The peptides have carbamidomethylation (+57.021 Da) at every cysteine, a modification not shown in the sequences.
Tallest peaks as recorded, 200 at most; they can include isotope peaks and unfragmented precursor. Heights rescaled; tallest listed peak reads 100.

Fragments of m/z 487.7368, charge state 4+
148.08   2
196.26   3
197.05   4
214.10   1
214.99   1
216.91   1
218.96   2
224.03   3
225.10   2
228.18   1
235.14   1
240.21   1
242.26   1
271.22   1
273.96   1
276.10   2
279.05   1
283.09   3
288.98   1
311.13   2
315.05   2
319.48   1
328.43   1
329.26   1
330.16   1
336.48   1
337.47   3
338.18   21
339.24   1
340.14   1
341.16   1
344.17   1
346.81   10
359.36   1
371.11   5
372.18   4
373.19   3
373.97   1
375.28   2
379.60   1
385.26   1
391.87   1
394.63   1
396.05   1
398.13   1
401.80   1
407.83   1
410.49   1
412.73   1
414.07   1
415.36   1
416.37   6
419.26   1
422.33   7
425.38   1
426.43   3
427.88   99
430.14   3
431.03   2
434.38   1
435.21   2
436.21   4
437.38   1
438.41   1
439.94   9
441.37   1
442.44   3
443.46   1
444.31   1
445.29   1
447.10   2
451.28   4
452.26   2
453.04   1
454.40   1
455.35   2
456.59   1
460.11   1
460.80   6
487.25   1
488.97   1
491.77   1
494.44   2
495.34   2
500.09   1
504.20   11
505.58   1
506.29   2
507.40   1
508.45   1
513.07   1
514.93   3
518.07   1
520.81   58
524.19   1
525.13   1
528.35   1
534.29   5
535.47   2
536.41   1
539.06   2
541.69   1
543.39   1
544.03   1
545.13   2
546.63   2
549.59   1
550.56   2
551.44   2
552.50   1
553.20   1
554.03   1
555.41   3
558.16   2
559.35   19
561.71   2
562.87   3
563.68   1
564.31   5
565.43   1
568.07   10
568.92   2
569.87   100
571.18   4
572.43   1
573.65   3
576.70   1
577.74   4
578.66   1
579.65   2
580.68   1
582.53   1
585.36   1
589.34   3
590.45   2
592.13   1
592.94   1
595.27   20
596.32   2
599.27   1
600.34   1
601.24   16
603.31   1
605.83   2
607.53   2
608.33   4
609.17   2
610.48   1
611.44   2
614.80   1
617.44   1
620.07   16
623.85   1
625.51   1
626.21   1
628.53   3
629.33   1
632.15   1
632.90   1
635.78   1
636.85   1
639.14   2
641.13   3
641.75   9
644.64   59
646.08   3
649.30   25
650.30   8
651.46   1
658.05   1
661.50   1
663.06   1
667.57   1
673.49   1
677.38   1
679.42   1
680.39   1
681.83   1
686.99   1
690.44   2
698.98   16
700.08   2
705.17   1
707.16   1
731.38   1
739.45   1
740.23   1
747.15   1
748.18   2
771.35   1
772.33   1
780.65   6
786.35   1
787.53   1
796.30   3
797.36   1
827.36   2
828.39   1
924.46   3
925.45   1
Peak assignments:
  148.08 y1 +E
  276.10 y2 +K
  436.21 y3 +C
  346.81 y5^2 +QK
  439.94 y7^2 +GE
  504.20 y8^2 +K
  568.07 y9^2 +Q
  641.75 y10^2 +F
  427.88 y10^3
  698.98 y11^2 +D
  520.81 y12^3 +Y
  569.87 y13^3 +F
  601.24 b14^3
  534.29 b4-H2O
  649.30 b5-H2O
  620.07 b10-H2O^2
  437.38 y3 13C
  535.47 b4-H2O 13C
Potential peptides:
1. QIFYDFQKGEQKCKE (near certain, 99%)
Share of listed intensity explained: 48% | Cleavages seen: 11 of 14 | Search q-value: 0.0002 | Protein match: Glutathione S-transferase 2 (gst2, O59827) | Location: 31-45 | Species: Schizosaccharomyces pombe

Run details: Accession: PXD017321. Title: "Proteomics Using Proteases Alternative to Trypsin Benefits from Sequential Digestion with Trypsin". Taxon: Schizosaccharomyces pombe OY26. The sample: strain: oy26; material: whole cell lysate; extract: in-gel digest with GluC. The peptides result from digestion with Glu-C. These are CID spectra acquired on LTQ Orbitrap Elite. The fragment scans are low resolution (about ±0.5 m/z).